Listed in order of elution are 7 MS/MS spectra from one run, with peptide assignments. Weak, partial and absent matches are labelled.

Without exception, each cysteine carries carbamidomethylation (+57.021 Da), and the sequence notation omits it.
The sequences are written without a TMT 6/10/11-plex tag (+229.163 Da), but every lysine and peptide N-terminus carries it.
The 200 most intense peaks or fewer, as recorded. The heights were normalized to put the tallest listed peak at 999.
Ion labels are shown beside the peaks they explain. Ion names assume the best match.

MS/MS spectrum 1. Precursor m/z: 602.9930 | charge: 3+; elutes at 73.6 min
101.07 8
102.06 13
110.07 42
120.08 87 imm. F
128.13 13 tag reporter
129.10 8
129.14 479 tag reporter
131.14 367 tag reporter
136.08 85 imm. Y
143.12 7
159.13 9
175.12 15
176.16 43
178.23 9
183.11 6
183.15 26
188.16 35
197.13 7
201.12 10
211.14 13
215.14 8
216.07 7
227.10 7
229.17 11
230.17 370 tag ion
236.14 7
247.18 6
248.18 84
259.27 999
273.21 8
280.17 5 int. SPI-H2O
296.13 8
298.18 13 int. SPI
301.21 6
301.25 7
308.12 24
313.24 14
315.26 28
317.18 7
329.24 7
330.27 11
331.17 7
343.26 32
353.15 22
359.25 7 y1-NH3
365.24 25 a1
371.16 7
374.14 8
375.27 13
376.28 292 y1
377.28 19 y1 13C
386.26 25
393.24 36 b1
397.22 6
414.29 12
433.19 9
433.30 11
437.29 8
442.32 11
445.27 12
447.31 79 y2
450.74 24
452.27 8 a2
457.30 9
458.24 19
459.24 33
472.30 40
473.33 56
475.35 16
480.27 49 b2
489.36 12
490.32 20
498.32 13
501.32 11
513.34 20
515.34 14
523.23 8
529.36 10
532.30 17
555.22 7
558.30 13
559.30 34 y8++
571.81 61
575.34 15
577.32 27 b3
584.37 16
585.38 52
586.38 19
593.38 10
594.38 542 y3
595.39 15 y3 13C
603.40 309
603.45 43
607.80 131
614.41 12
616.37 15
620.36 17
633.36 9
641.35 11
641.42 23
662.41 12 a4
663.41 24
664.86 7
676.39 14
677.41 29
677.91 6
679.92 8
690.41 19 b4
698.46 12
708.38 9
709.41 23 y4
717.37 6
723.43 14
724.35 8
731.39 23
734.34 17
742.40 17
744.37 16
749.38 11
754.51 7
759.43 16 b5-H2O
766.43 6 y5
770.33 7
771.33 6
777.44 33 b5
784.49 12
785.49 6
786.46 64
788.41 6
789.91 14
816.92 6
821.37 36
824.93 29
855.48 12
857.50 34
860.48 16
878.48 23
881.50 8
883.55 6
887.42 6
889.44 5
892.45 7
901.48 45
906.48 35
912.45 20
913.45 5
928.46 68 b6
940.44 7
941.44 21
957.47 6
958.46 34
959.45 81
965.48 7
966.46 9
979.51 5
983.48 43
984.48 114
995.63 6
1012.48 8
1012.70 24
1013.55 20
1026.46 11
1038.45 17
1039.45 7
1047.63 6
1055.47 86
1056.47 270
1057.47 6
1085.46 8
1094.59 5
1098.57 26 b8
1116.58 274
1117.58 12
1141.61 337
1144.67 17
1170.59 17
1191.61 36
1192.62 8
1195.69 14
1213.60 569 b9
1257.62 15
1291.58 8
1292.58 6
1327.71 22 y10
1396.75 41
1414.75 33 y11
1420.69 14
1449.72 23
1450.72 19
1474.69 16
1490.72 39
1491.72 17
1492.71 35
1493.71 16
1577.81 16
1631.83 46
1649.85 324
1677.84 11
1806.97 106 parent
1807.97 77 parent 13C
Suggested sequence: YSPISELGDFAK plus a sodium ion in place of a proton (+21.982 Da), site not determined
Chance of being right: 90%

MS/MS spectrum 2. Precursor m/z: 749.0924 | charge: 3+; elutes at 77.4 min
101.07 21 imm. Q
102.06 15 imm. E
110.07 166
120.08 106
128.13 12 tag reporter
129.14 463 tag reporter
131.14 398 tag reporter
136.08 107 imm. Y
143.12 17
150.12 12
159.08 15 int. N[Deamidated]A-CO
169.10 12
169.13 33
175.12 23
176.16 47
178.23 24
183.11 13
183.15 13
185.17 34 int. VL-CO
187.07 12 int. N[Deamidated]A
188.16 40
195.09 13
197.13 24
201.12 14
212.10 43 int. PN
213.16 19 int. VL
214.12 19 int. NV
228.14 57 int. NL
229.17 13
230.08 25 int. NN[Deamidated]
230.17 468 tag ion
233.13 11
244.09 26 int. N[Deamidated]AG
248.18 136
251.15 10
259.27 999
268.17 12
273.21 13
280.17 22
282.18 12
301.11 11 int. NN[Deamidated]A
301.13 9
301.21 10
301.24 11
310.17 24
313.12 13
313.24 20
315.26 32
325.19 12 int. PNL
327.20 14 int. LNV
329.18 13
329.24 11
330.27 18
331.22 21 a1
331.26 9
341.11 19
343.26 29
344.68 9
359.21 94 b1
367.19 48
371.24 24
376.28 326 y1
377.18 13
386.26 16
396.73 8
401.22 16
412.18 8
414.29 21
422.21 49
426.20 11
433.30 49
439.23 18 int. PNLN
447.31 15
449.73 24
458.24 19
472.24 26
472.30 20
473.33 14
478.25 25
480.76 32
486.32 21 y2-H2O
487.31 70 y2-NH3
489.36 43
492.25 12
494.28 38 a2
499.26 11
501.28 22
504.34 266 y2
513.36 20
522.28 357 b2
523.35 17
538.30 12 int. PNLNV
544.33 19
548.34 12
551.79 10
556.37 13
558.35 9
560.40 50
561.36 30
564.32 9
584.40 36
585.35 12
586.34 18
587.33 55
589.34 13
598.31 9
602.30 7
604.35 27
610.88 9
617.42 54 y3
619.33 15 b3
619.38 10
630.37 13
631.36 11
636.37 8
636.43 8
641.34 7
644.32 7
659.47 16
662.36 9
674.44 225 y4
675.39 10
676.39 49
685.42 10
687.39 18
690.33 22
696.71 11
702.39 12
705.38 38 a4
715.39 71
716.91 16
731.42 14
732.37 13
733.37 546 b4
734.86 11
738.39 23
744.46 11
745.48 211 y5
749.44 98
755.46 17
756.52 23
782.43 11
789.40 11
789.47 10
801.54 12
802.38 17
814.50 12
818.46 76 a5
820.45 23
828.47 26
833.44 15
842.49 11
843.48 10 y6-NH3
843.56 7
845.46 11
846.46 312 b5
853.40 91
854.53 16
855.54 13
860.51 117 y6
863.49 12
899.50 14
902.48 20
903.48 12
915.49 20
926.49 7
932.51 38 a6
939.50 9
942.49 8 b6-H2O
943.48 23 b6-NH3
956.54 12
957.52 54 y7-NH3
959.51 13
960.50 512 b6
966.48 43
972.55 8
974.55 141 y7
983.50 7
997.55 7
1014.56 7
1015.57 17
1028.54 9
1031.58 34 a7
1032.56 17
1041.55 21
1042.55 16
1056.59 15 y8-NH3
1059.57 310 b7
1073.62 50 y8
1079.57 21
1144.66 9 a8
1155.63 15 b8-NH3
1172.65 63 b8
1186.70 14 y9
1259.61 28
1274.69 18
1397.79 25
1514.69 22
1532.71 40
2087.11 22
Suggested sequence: EYPNLNVLVNN[Deamidated]AGIQK
Chance of being right: 98%

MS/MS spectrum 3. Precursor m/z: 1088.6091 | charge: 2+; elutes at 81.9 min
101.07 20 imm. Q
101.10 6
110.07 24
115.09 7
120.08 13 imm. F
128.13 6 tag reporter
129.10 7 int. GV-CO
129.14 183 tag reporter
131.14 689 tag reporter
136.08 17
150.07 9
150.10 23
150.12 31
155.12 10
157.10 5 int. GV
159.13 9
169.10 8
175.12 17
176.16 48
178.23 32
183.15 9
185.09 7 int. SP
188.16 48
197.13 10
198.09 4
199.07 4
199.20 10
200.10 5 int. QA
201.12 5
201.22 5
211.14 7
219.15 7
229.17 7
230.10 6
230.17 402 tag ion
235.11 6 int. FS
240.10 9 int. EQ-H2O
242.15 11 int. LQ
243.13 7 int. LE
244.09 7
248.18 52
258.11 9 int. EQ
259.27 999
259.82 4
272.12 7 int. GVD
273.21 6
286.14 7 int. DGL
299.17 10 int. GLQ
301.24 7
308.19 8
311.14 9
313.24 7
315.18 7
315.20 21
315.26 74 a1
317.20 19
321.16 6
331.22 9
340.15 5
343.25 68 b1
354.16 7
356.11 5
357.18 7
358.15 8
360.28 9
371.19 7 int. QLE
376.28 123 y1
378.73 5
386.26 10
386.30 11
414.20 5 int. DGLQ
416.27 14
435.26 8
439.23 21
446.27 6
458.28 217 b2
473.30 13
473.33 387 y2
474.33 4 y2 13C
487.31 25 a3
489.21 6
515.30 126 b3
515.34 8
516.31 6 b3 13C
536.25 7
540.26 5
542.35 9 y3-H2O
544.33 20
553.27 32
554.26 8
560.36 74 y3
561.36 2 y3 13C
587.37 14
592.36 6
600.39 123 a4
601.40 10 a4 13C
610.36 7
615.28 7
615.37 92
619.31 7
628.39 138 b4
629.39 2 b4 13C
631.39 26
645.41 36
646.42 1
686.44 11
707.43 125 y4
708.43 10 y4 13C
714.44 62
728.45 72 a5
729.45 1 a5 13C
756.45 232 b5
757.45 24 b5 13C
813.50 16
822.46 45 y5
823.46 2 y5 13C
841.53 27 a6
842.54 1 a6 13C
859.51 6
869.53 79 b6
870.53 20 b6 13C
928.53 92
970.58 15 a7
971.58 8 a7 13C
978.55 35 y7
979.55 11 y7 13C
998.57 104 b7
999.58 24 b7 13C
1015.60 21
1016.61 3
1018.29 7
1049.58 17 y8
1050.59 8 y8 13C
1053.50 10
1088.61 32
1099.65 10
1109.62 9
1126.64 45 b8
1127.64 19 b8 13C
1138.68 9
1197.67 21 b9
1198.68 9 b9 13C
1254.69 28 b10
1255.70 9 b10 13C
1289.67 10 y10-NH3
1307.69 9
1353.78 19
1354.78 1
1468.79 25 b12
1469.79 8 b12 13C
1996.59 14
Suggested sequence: LDGLQLEQAGVDFSPK picked at isotope +1
Chance of being right: 99%

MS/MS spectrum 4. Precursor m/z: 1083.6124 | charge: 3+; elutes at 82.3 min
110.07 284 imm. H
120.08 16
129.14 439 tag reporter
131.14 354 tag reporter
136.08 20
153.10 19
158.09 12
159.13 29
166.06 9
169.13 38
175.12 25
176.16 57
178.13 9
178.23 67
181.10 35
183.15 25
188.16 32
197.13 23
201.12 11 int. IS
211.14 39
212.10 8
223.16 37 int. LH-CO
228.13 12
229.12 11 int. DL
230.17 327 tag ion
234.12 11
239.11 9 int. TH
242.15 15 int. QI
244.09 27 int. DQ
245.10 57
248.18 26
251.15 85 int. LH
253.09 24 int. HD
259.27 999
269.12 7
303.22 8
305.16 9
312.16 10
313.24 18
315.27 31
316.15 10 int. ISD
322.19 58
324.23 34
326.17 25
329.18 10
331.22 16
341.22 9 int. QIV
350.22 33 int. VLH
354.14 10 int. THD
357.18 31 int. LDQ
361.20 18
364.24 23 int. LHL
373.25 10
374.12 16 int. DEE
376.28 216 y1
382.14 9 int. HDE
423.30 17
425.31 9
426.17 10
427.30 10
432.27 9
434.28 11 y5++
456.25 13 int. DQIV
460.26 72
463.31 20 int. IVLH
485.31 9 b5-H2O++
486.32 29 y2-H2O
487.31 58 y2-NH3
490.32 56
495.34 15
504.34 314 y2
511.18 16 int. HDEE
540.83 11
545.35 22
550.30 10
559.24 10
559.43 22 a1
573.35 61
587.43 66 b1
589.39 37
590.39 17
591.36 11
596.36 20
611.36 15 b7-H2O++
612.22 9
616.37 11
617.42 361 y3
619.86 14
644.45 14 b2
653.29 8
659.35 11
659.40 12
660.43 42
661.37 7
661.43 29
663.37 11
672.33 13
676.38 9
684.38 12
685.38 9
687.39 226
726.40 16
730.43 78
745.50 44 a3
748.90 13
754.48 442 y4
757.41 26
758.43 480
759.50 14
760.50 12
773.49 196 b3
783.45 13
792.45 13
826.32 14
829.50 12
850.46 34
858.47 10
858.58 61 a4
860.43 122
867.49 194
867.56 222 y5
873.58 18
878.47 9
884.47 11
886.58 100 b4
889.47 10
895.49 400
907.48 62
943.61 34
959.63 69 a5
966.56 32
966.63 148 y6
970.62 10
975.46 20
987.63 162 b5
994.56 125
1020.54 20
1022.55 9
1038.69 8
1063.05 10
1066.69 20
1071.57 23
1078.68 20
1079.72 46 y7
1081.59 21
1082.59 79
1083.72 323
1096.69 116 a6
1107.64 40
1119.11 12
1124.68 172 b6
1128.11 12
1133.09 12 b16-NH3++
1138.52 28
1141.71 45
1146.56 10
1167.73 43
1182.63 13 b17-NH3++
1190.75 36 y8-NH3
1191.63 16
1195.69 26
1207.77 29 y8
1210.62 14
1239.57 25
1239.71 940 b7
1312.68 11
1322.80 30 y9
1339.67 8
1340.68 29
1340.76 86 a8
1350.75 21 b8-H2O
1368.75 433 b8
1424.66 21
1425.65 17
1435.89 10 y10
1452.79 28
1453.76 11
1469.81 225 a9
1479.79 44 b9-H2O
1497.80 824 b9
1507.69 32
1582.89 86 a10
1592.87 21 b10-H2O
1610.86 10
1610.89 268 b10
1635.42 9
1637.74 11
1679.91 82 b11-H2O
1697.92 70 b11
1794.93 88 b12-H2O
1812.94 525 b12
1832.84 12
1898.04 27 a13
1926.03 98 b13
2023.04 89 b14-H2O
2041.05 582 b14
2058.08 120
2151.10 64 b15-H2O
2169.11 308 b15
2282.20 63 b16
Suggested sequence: KGELTHDEEISDLDQIVLHLQK picked at isotope +1
Chance of being right: 99%

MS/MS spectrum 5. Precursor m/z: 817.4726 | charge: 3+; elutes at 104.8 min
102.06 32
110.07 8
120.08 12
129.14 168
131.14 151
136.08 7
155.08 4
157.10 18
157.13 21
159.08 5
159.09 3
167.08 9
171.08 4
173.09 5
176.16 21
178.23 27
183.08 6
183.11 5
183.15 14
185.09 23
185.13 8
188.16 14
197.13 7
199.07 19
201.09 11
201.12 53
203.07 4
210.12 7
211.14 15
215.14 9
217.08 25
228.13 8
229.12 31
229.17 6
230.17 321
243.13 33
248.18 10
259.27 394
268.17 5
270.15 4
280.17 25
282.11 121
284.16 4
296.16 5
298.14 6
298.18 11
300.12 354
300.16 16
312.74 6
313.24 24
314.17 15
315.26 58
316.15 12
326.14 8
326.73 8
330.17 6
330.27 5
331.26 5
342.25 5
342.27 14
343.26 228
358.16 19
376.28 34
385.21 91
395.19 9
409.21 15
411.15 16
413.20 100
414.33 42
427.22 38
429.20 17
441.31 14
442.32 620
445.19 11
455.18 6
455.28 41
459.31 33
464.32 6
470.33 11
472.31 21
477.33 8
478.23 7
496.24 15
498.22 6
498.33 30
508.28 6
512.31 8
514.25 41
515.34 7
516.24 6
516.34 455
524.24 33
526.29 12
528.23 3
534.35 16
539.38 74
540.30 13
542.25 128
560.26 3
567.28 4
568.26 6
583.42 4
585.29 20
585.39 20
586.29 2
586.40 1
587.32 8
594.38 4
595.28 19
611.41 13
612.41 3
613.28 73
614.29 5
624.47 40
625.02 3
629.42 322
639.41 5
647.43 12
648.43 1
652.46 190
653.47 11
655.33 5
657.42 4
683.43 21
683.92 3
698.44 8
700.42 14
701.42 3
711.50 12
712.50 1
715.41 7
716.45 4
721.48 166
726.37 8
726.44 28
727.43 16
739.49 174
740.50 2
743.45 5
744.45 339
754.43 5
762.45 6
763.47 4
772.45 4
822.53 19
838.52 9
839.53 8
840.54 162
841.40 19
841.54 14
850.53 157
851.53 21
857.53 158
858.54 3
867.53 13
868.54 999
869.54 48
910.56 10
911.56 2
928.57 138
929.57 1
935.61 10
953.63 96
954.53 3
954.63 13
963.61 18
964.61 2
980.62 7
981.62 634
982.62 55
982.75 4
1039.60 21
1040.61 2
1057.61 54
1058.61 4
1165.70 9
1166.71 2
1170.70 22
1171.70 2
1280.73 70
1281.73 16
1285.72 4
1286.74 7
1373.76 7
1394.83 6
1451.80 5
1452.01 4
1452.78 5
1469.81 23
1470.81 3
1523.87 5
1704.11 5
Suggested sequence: not identified

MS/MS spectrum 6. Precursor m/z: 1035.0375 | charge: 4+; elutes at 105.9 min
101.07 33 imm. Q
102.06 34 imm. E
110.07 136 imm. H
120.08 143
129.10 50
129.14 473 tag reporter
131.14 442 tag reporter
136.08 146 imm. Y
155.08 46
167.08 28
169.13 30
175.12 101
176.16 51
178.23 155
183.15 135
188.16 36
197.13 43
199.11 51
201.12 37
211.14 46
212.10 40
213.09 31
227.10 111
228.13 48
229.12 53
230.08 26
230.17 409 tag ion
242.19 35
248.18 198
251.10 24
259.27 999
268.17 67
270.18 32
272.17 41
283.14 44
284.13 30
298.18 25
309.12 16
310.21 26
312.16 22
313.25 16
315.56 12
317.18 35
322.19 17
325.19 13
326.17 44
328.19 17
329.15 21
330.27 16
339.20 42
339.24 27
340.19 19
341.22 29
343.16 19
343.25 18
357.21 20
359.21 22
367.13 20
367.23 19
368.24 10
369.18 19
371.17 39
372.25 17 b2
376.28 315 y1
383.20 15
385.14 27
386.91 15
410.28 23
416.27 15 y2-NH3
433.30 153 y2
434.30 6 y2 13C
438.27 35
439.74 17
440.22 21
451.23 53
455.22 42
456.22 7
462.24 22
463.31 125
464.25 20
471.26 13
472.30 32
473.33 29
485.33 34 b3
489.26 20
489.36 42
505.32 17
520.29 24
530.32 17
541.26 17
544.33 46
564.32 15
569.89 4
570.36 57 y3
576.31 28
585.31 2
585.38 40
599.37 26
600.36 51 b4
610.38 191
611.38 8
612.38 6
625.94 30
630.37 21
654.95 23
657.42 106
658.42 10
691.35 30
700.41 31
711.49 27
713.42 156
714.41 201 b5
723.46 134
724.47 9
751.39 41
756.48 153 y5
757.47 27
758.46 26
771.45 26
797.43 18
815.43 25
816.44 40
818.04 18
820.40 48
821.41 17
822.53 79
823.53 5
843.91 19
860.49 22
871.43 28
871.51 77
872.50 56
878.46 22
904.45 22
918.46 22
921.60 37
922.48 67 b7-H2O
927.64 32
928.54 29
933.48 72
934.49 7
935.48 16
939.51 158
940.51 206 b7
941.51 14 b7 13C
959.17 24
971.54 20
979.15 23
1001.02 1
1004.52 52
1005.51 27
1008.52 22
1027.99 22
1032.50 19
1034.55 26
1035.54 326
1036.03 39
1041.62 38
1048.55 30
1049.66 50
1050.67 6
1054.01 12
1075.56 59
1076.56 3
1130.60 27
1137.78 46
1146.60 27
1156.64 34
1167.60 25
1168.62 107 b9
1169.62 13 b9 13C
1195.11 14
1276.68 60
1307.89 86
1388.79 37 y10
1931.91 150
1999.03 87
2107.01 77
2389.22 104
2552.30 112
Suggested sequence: AALN[Deamidated]NPEVEVVAVN[Deamidated]DLTDANM[Oxidation]LAHLLQYDSVHGK
Chance of being right: 35%
Alternative assignments: AALN[Deamidated]NPEVEVVAVNDLTDANM[Oxidation]LAHLLQYDSVHGK picked at isotope +1 15%; AALNN[Deamidated]PEVEVVAVN[Deamidated]DLTDANM[Oxidation]LAHLLQYDSVHGK 15%; AALN[Deamidated]NPEVEVVAVNDLTDAN[Deamidated]M[Oxidation]LAHLLQYDSVHGK 10%

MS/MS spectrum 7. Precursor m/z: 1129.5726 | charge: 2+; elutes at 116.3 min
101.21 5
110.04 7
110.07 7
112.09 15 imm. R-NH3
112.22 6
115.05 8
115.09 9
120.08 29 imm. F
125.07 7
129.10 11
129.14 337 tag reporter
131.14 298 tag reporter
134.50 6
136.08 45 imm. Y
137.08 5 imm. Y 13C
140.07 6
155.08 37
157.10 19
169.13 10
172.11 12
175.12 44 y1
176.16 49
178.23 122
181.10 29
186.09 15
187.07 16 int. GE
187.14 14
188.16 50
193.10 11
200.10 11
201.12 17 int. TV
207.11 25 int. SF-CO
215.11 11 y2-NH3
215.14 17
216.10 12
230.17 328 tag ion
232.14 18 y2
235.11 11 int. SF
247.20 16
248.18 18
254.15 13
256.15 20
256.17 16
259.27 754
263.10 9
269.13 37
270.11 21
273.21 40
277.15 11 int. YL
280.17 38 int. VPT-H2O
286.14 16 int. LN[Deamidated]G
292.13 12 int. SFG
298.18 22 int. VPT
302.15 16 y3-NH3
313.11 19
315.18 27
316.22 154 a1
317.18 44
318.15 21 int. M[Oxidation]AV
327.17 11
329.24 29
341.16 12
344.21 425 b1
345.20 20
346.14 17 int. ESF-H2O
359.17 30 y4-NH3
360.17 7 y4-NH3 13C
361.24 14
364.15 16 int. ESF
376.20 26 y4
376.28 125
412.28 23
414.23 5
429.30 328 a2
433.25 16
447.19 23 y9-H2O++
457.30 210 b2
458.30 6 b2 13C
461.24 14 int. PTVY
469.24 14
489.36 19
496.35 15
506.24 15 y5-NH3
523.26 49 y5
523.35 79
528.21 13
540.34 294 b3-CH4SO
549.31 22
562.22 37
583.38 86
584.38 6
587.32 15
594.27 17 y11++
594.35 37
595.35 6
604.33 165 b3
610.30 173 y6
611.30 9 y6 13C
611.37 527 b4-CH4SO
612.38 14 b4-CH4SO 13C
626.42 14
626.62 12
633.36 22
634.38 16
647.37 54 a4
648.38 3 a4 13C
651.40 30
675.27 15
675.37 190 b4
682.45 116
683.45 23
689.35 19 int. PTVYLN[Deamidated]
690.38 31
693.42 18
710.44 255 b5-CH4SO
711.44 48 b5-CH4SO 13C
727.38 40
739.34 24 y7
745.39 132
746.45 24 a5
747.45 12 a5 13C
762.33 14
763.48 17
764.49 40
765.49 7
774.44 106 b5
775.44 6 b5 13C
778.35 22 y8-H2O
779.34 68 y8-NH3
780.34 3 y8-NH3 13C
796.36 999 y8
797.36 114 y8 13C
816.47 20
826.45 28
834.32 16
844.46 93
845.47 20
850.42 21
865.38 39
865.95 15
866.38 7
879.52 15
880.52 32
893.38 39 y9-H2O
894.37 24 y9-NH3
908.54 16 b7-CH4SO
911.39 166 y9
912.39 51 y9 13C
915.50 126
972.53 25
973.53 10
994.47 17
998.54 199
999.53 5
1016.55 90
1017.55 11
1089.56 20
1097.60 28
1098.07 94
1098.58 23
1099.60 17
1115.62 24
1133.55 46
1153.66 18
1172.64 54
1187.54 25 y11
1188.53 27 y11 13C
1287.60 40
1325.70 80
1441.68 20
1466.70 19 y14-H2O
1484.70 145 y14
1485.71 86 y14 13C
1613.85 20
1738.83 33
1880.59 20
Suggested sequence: NIM[Oxidation]AVPTVYLN[Deamidated]GESFGSGR
Chance of being right: 99%

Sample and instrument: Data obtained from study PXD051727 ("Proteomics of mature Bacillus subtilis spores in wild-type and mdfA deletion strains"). The biological source of the sample is Bacillus subtilis PY79. Sample conditions: strain: PY79; material: mature spores; extract: high pH reversed-phase peptide fraction; fraction: 4. The protease here was trypsin. Recorded on Orbitrap Fusion.